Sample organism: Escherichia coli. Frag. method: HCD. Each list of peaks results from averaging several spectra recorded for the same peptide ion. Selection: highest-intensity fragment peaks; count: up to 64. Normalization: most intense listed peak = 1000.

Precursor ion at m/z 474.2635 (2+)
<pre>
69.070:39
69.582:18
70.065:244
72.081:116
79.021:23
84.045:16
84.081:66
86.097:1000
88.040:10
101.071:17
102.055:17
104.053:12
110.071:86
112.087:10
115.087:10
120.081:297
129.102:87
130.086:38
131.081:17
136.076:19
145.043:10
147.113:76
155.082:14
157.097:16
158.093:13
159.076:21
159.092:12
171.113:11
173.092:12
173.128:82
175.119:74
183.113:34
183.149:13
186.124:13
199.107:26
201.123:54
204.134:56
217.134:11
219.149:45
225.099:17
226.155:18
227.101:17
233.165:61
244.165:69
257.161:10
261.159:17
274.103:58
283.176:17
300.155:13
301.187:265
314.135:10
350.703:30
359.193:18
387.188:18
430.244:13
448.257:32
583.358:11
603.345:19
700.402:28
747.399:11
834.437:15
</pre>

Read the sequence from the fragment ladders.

Neutral precursor mass: 946.512 Da, from m/z 474.2635 at charge 2+.

The y-ion series, read from the C-terminus, with a start of 19.018 (water plus a proton):
y1 147.113: +128.095 = K
y2 204.134: +57.021 = G
y3 301.187: +97.053 = P
y4 448.257: +147.070 = F
y? 747.399: +299.142 = a gap that this step does not resolve
y? 834.437: +87.038 = S
End of the y ladder to MH+: 113.08 = L/I

The b series is read from the N-terminus and starts from a proton (1.007):
b2 201.123: +200.116 = perhaps L/I + S, or T + V (order unknown)
b? 387.188: +186.065 = perhaps W, or A + D, or E + G (order unknown)

From b 387.188, y 448.257 and the neutral mass: 113.08 = L/I

Result: LS{186.065}LFPGK, incomplete where a mass is shown. L = Leu or Ile.

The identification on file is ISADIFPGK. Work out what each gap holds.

AD accounts for the 186.065 gap (calc. 186.064).
Whole peptide: calculated 946.512 Da, measured 946.512.

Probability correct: 99%
Ion assignments:
147.113 y1
204.134 y2
301.187 y3
448.257 y4
747.399 y7
834.437 y8
201.123 b2
387.188 b4
129.102 y1-H2O
130.086 y1-NH3
186.124 y2-H2O
283.176 y3-H2O
430.244 y4-H2O
183.113 b2-H2O
173.128 a2
244.165 a3
359.193 a4
131.081 internal SA-CO
155.082 internal PG
159.076 internal SA
233.165 internal IF-CO
261.159 internal IF
274.103 internal SAD
300.155 internal ADI
70.065 immonium P
84.081 immonium K-NH3
86.097 immonium L/I
88.040 immonium D
120.081 immonium F